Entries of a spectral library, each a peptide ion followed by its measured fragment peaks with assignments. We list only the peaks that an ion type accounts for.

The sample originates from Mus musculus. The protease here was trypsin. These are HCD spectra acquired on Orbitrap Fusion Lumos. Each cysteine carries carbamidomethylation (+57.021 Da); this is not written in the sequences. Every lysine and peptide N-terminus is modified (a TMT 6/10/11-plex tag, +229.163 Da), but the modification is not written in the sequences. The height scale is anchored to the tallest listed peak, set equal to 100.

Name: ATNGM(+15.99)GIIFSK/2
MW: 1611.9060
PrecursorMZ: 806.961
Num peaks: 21
120.081 18 Imm-F
230.170 100 tag ion
273.213 17 a1
301.207 30 b1
374.260 8 a2
376.276 38 y1
402.255 19 b2
463.308 29 y2
488.303 18 a3
516.299 12 b3
573.319 14 b4
610.376 29 y3
656.357 10 b5-64
713.378 21 b6-64
723.459 19 y4
774.964 7 prec-64(2+)
826.462 18 b7-64
893.565 15 y6
939.545 12 b8-64
1033.620 8 y8-64
1086.615 9 b9-64
Confidence in the match: confident